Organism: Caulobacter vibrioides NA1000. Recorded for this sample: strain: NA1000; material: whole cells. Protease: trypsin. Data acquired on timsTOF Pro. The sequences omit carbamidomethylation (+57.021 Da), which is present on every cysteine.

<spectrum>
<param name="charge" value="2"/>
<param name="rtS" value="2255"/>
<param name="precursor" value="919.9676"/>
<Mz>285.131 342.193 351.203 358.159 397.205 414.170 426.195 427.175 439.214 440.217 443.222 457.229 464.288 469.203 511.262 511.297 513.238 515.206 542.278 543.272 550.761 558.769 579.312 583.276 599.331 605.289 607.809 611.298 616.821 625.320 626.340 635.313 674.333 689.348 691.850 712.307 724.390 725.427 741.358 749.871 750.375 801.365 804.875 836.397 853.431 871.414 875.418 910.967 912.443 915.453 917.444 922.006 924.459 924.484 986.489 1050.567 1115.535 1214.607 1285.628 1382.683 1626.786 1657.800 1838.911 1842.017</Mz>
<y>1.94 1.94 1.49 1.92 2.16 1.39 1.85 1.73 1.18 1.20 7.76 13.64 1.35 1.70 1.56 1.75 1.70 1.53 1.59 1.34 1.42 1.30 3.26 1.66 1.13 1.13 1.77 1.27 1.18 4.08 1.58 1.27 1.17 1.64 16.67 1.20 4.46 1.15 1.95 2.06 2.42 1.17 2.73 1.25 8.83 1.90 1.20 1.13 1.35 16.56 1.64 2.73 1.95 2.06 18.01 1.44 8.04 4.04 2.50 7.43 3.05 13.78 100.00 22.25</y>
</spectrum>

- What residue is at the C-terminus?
  R, that is, arginine.

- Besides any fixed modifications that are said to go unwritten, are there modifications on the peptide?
  No modification to report.

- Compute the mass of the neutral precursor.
  It is 1837.921 Da, since (m/z − 1.00728) × 2 gives that value.

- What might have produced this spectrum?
  VLEDPAVEAPEFVHMR
Est. probability: 0.90

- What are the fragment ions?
  parent = 1838.911 | y8 = 986.489 | y12^2+ = 691.850 | y7 = 915.453 | b4 = 457.229 | b8 = 853.431 | y9 = 1115.535 | y3 = 443.222 | y12 = 1382.683 | b7 = 724.390 | b6 = 625.320 | y10 = 1214.607 | y14 = 1626.786 | y14-18^2+ = 804.875 | y11 = 1285.628 | b9 = 924.459 | internal LED = 358.159 | y3-17 = 426.195 | y10^2+ = 607.809 | y5 = 689.348 | y4 = 542.278 | b4-18 = 439.214 | y6-17 = 801.365 | parent-18^2+ = 910.967